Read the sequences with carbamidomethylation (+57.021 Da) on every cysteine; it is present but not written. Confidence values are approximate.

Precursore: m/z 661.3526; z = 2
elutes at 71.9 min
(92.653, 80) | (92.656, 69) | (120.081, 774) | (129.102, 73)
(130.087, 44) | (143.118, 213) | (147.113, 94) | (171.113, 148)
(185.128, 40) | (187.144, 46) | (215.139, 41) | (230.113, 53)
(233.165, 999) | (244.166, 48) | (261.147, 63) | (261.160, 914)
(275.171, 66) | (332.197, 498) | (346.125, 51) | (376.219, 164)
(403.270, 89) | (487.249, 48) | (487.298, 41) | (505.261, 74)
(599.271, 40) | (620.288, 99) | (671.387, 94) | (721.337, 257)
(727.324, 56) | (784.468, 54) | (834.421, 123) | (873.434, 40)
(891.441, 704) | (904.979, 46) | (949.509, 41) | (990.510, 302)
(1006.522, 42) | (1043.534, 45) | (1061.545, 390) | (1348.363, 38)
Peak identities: 147.113: y1+; 275.171: y2+; 376.219: y3+; 505.261: y4+; 620.288: y5+; 721.337: y6+; 834.421: y7+; 891.441: y8+; 990.510: y9+; 1061.545: y10+; 261.160: b2+; 332.197: b3+; 129.102: y1-H2O+; 130.087: y1-NH3+; 487.249: y4-H2O+; 873.434: y8-H2O+; 1043.534: y10-H2O+; 233.165: a2+; 143.118: int(AV-CO); 171.113: int(AV); 185.128: int(LA); 187.144: int(LT-CO); 215.139: int(LT); 230.113: int(TQ); 346.125: int(TDE); 120.081: immonium F
Candidate: FLAVGLTDETQK (firm, 99%)
Elemental formula: C59H96N14O20
Calculated monoisotopic mass: 1320.6925 Da
Matched intensity: 89%
Bonds covered: 10 of 11
Measured neutral mass: 1320.691 Da
Stretches of unproven order: F1-L2

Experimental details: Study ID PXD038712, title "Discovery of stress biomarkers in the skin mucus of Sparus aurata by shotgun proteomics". The sample under study is from Sparus aurata. Experimental condition: material: skin mucus; treatment: hypoxia. The proteins had been digested by trypsin. Recorded on Q Exactive.